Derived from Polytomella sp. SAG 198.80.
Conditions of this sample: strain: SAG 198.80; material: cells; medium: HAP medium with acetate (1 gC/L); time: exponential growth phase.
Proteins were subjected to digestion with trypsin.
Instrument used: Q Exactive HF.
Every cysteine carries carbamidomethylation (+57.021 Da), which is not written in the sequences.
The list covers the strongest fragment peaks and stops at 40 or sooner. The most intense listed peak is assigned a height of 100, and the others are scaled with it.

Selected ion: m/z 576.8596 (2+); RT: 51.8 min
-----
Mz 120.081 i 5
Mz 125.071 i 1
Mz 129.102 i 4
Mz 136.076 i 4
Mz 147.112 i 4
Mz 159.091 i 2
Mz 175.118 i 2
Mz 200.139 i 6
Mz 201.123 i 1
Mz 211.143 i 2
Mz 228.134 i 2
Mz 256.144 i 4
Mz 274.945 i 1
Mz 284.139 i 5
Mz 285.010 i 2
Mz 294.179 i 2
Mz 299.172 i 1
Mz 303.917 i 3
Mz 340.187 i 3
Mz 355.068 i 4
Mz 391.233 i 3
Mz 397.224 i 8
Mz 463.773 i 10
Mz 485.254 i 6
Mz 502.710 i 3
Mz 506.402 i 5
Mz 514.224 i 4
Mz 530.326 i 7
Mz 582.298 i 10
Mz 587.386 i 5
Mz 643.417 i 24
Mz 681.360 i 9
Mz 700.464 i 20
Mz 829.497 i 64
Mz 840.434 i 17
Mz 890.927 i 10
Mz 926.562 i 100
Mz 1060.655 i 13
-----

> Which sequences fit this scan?
LLPWLNAVVK
Reliability: 99%

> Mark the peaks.
926.562 [y8]; 829.497 [y7]; 643.417 [y6]; 463.773 [y8^2+]; 397.224 [int(LPW)]; 530.326 [y5]; 200.139 [int(LN-28)]; 485.254 [int(WLNA)]; 284.139 [int(PW)]; 256.144 [int(PW-28)]; 147.112 [y1]; 129.102 [y1-18]; 228.134 [int(LN)]; 211.143 [int(LP)]; 159.091 [imm. W]; 299.172 [int(LNA)]

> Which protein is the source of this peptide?
Small-subunit processome Utp12 domain-containing protein (PPAR00522_LOCUS9798, A0A7S0YFI3, Polytomella parva), residues 101 to 110.